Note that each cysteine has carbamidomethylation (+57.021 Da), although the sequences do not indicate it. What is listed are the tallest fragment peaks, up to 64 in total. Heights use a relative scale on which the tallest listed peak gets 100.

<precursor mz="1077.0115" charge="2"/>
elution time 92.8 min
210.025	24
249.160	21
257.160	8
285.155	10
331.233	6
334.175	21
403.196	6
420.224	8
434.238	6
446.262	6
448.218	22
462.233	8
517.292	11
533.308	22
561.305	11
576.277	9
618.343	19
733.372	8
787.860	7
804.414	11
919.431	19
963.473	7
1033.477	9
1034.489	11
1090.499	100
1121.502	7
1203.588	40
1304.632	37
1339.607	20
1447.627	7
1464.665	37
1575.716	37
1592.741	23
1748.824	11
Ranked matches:
- IYGAGVQCTIGNDADTADALK (prob. 99%)
Molecular formula: C90H145N25O34S
Share of listed intensity explained: 82%
Backbone bonds with an ion: 16 of 20
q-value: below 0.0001
Protein match: Glyoxalase (PA5245, Q9HTU9)
Location: 145-165
Neutral mass: 2152.008 Da
Assigned peaks: a2 (249.160), internal GVQ (285.155), y3 (331.233), b3 (334.175), a5 (434.238), y4 (446.262), b5 (462.233), y5 (517.292), a6 (533.308), b6 (561.305), y6 (618.343), y7 (733.372), y15-H2O++ (787.860), y8 (804.414), y9 (919.431), y10 (1033.477), y10 isotope (1034.489), y11 (1090.499), y12 (1203.588), y13 (1304.632), y14-NH3 (1447.627), y14 (1464.665), y15-NH3 (1575.716), y15 (1592.741), y17 (1748.824)

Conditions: The biological source of the sample is Pseudomonas aeruginosa PAO1. The sample was digested using trypsin. Data were collected on Q Exactive.